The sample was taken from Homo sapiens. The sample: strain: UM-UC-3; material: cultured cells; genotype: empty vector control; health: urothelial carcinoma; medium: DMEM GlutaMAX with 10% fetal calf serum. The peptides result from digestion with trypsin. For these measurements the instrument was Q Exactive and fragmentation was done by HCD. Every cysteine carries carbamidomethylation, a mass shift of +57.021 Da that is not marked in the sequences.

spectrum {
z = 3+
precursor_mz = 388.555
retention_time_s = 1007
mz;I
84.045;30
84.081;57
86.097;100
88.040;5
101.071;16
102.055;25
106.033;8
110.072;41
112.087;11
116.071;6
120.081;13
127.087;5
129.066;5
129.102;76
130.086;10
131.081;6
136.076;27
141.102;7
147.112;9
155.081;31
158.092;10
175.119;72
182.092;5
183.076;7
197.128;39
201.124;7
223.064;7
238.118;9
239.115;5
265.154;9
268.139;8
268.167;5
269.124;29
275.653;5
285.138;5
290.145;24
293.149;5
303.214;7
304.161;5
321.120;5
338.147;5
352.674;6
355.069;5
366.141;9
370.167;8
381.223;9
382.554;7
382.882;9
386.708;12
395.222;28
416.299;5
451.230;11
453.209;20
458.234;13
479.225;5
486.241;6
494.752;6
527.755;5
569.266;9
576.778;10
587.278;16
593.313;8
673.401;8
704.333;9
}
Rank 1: QAYKEQIKR
Conf.: high, 98%
Intensity explained: 40% | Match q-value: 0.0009 | Taxon: Homo sapiens | Measured neutral mass: 1162.643 Da | Residues the ladder does not order: Q1-K4, E5-Q6
Peak assignments:
| m/z | ion |
|---|---|
| 84.05 | immonium E-H2O |
| 84.08 | immonium K-NH3 |
| 86.10 | immonium L/I |
| 101.07 | a1 |
| 102.06 | immonium E |
| 112.09 | immonium R-NH3 |
| 136.08 | immonium Y |
| 158.09 | y1-NH3 |
| 175.12 | y1 |
| 182.09 | b2-H2O |
| 183.08 | b2-NH3 |
| 303.21 | y2 |
| 382.55 | prec-H2O(3+) |
| 382.88 | prec-NH3(3+) |
| 416.30 | y3 |
| 673.40 | y5 |